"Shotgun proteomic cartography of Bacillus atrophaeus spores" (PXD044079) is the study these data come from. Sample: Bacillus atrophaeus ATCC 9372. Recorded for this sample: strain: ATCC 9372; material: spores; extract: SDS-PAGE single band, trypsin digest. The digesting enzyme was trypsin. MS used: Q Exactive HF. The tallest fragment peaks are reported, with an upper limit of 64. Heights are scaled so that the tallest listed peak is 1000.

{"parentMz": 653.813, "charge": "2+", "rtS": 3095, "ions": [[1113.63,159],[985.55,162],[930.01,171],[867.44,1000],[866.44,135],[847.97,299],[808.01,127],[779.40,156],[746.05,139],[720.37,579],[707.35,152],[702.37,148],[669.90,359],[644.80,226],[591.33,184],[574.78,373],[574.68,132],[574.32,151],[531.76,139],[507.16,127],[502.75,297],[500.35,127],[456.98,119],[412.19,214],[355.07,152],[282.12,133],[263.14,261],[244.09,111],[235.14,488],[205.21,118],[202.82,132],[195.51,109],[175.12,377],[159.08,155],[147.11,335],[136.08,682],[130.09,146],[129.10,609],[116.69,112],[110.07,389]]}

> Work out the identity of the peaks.
175.12: y1, 591.33: y5, 720.37: y6, 867.44: y7, 502.75: y8++, 574.78: y10++, 159.08: b2, 644.80: prec-H2O++, 282.12: int. SGH, 110.07: H immonium

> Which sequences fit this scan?
SASGHFETALMR
Reliability: very strong
Runners-up: n/a

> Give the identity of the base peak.
The peak at m/z 867.44 comes from y7, that is, the last 7 residues (FETALMR), charge 1+.

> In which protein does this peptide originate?
Hydrolase (BATR1942_12915, A0ABM5LZZ2), residues 277 to 288.

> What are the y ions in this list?
y1, y5, y6, y7, y8 and y10.